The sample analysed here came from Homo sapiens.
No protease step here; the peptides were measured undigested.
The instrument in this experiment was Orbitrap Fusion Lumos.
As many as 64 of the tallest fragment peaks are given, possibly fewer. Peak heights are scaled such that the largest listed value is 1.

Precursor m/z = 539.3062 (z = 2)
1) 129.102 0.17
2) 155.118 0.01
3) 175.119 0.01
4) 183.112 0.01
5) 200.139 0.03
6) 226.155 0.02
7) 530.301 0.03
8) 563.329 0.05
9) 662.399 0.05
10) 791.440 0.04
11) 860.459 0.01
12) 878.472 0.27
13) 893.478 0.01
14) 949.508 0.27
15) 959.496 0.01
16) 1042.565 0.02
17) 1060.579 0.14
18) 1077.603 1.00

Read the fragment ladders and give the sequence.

Neutral mass 1076.598 Da (precursor m/z 539.3062, 2+).

y series, reading in from the C-terminus, initial value water plus a proton (19.018):
y1 175.119: +156.101 = R
y? 563.329: +388.210 = a gap, left open
y? 662.399: +99.070 = V
y? 791.440: +129.041 = E
y? 878.472: +87.032 = S
y? 949.508: +71.036 = A
Subtracting the last y ion from MH+: 128.10 = K

Partial sequence: KASEV<388.210>R.

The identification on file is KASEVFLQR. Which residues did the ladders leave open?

- FLQ: calculated 388.211, observed 388.210
Whole peptide: calculated 1076.598 Da, measured 1076.598.

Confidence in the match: 99%
Peak assignments: 175.119 [y1], 183.112 [b2-NH3], 200.139 [b2], 530.301 [precursor-H2O²⁺], 563.329 [y4], 662.399 [y5], 791.440 [y6], 860.459 [y7-H2O], 878.472 [y7], 949.508 [y8], 1077.603 [precursor]